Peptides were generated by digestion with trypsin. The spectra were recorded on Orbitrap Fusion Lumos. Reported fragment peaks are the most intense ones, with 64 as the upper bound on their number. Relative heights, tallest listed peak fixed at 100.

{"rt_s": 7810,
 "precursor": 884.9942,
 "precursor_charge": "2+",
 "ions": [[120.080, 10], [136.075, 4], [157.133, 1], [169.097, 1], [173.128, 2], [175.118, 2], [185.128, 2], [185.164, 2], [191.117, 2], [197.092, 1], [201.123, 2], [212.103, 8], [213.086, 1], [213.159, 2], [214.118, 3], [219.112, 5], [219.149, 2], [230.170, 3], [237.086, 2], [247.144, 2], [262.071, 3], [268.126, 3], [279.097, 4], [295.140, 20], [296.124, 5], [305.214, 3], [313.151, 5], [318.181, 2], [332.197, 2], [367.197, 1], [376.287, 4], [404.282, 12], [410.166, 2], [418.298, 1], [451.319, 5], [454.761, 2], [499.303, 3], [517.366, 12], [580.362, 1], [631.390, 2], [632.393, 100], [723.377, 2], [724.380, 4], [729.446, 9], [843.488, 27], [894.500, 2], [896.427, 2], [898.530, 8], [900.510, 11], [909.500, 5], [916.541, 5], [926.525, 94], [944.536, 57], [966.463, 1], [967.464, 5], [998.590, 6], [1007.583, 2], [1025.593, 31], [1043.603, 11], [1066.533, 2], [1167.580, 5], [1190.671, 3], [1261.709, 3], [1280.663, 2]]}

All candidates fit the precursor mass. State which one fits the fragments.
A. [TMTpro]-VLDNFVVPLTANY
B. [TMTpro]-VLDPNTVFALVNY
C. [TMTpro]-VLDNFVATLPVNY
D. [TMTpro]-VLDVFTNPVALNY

Option B: [TMTpro]-VLDPNTVFALVNY.

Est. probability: 99%
Assignments: [(632.39, "b3"), (926.53, "b6-H2O"), (944.54, "b6"), (1025.59, "b7-H2O"), (843.49, "b5"), (295.14, "internal PNT-H2O"), (404.28, "b1"), (517.37, "b2"), (1043.60, "b7"), (120.08, "immonium F"), (729.45, "b4"), (212.10, "internal PN"), (313.15, "internal PNT"), (916.54, "a6"), (219.11, "internal FA"), (296.12, "y2"), (376.29, "a1"), (136.08, "immonium Y"), (279.10, "y2-NH3"), (305.21, "intact tag"), (1190.67, "b8"), (1261.71, "b9"), (214.12, "internal VN"), (332.20, "internal FAL"), (185.16, "internal LV-CO"), (185.13, "internal AL"), (247.14, "internal VF"), (173.13, "internal TV-CO"), (201.12, "internal TV"), (213.16, "internal LV"), (219.15, "internal VF-CO"), (318.18, "internal VFA"), (191.12, "internal FA-CO"), (157.13, "internal AL-CO"), (213.09, "internal DP")]